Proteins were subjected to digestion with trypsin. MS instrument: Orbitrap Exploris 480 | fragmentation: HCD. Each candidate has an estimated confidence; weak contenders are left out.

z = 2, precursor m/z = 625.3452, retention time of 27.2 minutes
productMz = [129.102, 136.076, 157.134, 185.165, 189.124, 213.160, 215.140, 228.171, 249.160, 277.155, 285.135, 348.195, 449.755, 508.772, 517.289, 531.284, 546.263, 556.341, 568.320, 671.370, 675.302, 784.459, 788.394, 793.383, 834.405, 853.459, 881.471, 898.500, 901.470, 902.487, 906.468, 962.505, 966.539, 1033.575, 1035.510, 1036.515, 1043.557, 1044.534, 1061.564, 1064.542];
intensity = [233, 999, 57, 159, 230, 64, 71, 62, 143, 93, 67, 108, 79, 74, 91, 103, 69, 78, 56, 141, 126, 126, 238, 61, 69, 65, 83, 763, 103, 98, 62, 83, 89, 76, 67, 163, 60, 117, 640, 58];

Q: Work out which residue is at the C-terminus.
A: Glycine, i.e. G.

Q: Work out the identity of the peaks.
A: 189.124 y2 +IG; 228.171 b2 +VK; 556.341 b6; 671.370 b7 +D; 784.459 b8 +L; 898.500 b9 +N; 449.755 b9^2+; 1061.564 b10 +Y; 531.284 b10^2+; 881.471 b9-17; 1043.557 b10-18; 1044.534 b10-17; 1033.575 a10; 249.160 internal YI-28; 277.155 internal YI; 136.076 imm(Y)

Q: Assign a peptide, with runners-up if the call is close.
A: VKVTGADLNYIG (99%)

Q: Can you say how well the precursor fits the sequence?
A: The error is +3.6 ppm, given a calculated m/z of 625.3430.